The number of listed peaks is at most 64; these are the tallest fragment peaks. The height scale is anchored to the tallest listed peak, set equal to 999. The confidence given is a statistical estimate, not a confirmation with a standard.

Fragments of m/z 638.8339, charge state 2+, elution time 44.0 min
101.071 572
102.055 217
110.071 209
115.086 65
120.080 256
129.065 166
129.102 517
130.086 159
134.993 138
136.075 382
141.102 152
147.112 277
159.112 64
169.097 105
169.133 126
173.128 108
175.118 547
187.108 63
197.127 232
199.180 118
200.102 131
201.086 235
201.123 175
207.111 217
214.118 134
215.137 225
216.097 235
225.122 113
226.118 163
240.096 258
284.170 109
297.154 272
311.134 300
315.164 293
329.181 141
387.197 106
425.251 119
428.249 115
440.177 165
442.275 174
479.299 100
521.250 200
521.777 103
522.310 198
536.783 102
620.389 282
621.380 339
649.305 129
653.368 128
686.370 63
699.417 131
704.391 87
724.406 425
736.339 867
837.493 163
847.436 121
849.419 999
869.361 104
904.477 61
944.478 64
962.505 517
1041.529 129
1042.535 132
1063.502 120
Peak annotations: 101.071 (immonium Q); 159.112 (a2); 169.097 (b2-H2O); 175.118 (y1); 187.108 (b2); 297.154 (b3-H2O); 315.164 (b3); 329.181 (internal SQI); 428.249 (b4); 521.250 (y4); 536.783 (y9-H2O++); 649.305 (y5); 736.339 (y6); 849.419 (y7); 962.505 (y8)
Rank 1: VSQILSQSMQR
Posterior probability: 0.99
Modifications: none
Formula: C52H93N17O18S
Theoretical neutral mass: 1275.6605 Da
Error: -5.7 ppm
Backbone bonds with an ion: 7 of 10
Taxon: Vibrio cholerae
Neutral mass: 1275.653 Da

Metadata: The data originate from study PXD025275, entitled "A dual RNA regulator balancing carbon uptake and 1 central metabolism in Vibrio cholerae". Derived from Vibrio cholerae O1 biovar El Tor str. N16961. Co-immunoprecipitation proteomics to identify proteins binding the small protein VcdP in Vibrio cholerae. Wild-type cells carrying an empty vector control or a SPA-tagged VcdP over-expression plasmid were pulled down with anti-FLAG antibody, in three replicates each. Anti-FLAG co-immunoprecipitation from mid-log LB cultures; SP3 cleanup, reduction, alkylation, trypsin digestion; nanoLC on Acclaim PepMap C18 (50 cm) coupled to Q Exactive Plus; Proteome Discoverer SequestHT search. Experimental condition: material: cell lysate immunoprecipitate; genotype: wild type with SPA-tagged vcdP over-expression plasmid; treatment: anti-FLAG pull-down; medium: LB; time: mid-log phase. Proteolytic enzyme: trypsin. Data were collected with HCD fragmentation on Q Exactive Plus.